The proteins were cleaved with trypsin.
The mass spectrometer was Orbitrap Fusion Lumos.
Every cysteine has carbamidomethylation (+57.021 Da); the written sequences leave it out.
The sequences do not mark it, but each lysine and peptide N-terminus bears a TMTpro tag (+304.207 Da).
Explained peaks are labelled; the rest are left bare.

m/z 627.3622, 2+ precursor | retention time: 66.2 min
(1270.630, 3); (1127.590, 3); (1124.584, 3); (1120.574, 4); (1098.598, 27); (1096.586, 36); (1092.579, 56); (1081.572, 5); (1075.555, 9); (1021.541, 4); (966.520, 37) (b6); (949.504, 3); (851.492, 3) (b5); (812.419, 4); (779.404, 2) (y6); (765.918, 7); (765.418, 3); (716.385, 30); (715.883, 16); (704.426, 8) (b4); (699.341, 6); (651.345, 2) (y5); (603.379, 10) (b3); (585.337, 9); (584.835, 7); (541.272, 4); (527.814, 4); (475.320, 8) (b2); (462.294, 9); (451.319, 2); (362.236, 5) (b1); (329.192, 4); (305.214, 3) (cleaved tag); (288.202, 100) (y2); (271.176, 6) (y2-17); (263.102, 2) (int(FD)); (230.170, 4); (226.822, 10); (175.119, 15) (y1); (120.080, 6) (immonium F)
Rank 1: GLQTFDLR
Est. probability: 0.99
Also possible: none
PTMs: only the fixed ones
Elemental formula: C50[13C]7H93N13[15N]2O16
Theoretical neutral mass: 1252.7100 Da
Share of listed intensity explained: 44%
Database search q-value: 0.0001
Neutral mass: 1252.710 Da
Stretches of unproven order: none